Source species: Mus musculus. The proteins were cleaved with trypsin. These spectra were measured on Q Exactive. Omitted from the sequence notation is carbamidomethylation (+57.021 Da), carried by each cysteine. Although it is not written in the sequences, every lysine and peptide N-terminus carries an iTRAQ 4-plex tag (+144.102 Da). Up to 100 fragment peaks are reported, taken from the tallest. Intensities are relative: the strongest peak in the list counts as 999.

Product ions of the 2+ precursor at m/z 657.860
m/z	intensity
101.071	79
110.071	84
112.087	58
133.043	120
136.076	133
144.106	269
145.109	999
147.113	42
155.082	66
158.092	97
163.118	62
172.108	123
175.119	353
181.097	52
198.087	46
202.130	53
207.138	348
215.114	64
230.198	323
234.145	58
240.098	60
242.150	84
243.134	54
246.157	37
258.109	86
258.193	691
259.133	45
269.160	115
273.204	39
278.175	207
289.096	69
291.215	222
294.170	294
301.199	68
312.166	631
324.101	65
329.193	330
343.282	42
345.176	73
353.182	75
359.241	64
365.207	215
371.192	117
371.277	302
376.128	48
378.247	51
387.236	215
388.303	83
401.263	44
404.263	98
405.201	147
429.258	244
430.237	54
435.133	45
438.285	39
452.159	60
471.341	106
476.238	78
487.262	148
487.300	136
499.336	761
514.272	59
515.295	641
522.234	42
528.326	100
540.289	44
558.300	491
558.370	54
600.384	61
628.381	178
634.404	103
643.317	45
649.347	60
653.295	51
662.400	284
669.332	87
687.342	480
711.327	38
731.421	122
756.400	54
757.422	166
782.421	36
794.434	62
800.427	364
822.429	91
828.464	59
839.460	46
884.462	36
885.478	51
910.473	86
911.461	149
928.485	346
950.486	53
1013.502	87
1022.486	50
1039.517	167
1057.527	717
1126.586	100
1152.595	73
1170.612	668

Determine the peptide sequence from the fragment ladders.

Charge 2+ and m/z 657.860 put the neutral mass of the precursor at 1313.705 Da.

Reading the y ions from the C-terminus, with water plus a proton (19.018) as the start:
y1 175.119: +156.101 = R
y3 329.193: +154.074 = possibly G + P (order not shown)
y4 430.237: +101.044 = T
y5 487.262: +57.025 = G
y6 558.300: +71.038 = A
y7 687.342: +129.042 = E
y8 800.427: +113.085 = L/I
y9 928.485: +128.058 = Q
y10 1057.527: +129.042 = E
Whole peptide (MH+) minus the last y ion: 257.19 = L/I with the terminal +144.10

b ions: N-terminus first, starting mass one proton (1.007):
b1 258.193: +257.186 = L/I with the terminal +144.10
b2 387.236: +129.043 = E
b3 515.295: +128.059 = Q
b4 628.381: +113.086 = L/I
b5 757.422: +129.041 = E
b6 828.464: +71.042 = A
b7 885.478: +57.014 = G

That gives LEQLEAGT(154.074 Da)R; these steps do not settle the rest. L stands for leucine or isoleucine, which have the same mass.

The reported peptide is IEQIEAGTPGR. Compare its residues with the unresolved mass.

- PG: calculated 154.074, observed 154.074
Its calculated mass is 1313.706 Da, and the precursor gives 1313.705.

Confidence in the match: very high
Peak assignments: imm. Q (101.071); imm. R-NH3 (112.087); intact tag (145.109); PG internal (155.082); y1-NH3+ (158.092); y1+ (175.119); y2-NH3+ (215.114); a1+ (230.198); EQ-H2O internal (240.098); QI internal (242.150); IE internal (243.134); EQ internal (258.109); b1+ (258.193); y3-NH3+ (312.166); y3+ (329.193); EQI-H2O internal (353.182); a2+ (359.241); EQI internal (371.192); b2+ (387.236); y4+ (430.237); y5+ (487.262); a3+ (487.300); b3+ (515.295); y6-H2O+ (540.289); y6+ (558.300); a4+ (600.384); b4+ (628.381); prec-NH3++ (649.347); y7-H2O+ (669.332); y7+ (687.342); b5+ (757.422); y8-H2O+ (782.421); y8+ (800.427); b6+ (828.464); b7+ (885.478); y9-H2O+ (910.473); y9-NH3+ (911.461); y9+ (928.485); y10-H2O+ (1039.517); y10+ (1057.527)